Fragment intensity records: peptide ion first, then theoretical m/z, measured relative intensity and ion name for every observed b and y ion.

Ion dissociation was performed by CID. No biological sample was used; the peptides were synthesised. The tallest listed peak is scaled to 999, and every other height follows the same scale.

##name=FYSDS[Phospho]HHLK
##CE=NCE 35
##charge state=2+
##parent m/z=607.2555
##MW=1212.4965
Mass	Relative	annotation
260.197	220	y2
311.139	490	b2
397.256	340	y3
398.171	60	b3
408.674	20	y6++
409.131	20	b6++
452.190	519	y7++
477.661	220	b7++
513.198	999	b4
534.315	470	y4
680.196	20	b5
701.313	60	y5
816.340	40	y6
817.255	120	b6
903.372	549	y7
954.314	130	b7
1066.435	20	y8
1067.398	260	b8

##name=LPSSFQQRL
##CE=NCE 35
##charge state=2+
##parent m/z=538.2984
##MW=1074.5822
Mass	Relative	annotation
211.144	40	b2
288.203	20	y2
298.176	20	b3
346.198	20	y5++
385.208	10	b4
416.262	100	y3
433.230	20	y7++
472.751	170	b8++
481.756	999	y8++
544.320	90	y4
660.335	10	b6
691.389	80	y5
778.421	100	y6
865.453	210	y7
962.505	40	y8

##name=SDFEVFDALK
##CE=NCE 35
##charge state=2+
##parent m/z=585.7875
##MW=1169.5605
Mass	Relative	annotation
203.066	130	b2
260.197	60	y2
331.234	100	y3
350.135	180	b3
446.261	290	y4
479.177	360	b4
484.758	689	y8++
542.271	60	y9++
578.246	450	b5
593.329	999	y5
692.398	919	y6
725.314	180	b6
821.440	659	y7
840.341	50	b7
911.378	80	b8
968.509	629	y8
1024.462	240	b9

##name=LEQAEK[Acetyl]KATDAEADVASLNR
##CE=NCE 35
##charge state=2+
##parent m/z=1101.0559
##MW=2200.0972
Mass	Relative	annotation
371.193	50	b3
402.246	20	y3
442.230	10	b4
489.278	90	y4
560.315	160	y5
571.272	40	b5
578.796	10	b10++
659.383	490	y6
666.823	10	y13++
714.354	20	b13++
741.378	140	b6
774.410	130	y7
815.923	110	y15++
845.448	300	y8
869.473	100	b7
880.445	40	y16++
915.963	130	y17++
940.510	230	b8
956.979	20	b18++
974.490	170	y9
979.993	160	y18++
1014.000	10	b19++
1041.557	90	b9
1044.514	70	y19++
1045.527	999	y10
1156.584	599	b10
1160.554	270	y11
1227.622	40	b11
1261.602	589	y12
1332.639	989	y13
1356.664	100	b12
1427.701	60	b13
1460.734	500	y14
1542.728	360	b14
1630.839	230	y15
1641.797	90	b15
1712.834	80	b16
1759.882	30	y16
1799.866	20	b17
1830.919	20	y17
1912.950	20	b18

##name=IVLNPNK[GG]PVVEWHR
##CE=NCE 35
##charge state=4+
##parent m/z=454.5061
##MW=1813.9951
Mass	Relative	annotation
213.160	80	b2
249.632	10	y3++
308.168	20	y7+++
312.178	10	y2
363.688	10	y5++
440.287	30	b4
459.246	70	y10+++
461.748	40	y7++
497.260	70	y11+++
498.257	40	y3
534.955	999	y12+++
567.978	220	y13+++
582.817	20	y8++
627.300	30	y4
688.365	230	y10++
726.368	20	y5
745.387	20	y11++

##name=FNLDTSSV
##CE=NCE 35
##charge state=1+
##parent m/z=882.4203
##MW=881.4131
Mass	Relative	annotation
262.119	30	b2
375.203	70	b3
393.198	20	y4
490.230	310	b4
508.225	90	y5
591.277	659	b5
621.309	260	y6
678.309	999	b6
735.352	70	y7
765.341	889	b7